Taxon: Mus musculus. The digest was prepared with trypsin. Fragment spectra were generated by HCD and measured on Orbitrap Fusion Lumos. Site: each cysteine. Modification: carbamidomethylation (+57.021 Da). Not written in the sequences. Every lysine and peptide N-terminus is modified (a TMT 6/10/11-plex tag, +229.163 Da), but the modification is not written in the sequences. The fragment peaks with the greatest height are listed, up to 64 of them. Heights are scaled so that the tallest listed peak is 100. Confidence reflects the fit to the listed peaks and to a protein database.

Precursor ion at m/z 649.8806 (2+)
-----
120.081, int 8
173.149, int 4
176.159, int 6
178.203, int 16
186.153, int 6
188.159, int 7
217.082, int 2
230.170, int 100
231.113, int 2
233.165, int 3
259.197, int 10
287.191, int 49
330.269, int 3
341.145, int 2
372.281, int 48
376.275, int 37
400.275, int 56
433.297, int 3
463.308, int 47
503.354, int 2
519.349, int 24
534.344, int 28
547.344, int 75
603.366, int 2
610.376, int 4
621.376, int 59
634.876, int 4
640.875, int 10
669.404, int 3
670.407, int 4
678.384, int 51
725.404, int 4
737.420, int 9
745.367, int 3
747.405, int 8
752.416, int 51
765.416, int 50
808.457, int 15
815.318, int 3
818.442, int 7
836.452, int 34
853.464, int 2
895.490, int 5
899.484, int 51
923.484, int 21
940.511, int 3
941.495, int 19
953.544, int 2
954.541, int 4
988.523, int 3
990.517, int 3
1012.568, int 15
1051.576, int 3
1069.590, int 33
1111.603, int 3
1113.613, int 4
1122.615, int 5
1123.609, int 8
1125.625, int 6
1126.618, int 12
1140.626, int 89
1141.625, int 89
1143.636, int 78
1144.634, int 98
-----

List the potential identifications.
GLFMSASK (99%)

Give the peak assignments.
230.170 is cleaved tag, 547.344 is b(3), 621.376 is y(4), 400.275 is b(2), 678.384 is b(4), 899.484 is y(6), 752.416 is y(5), 765.416 is b(5), 287.191 is b(1), 372.281 is a(2), 463.308 is y(2), 376.275 is y(1), 836.452 is b(6), 534.344 is y(3), 519.349 is a(3), 923.484 is b(7), 808.457 is a(6), 1012.568 is y(7), 259.197 is a(1), 640.875 is precursor-H2O++, 737.420 is a(5), 120.081 is Imm-F, 747.405 is b(5)-H2O, 818.442 is b(6)-H2O, 895.490 is a(7), 603.366 is y(4)-H2O

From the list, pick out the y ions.
y1, y2, y3, y4, y5, y6 and y7.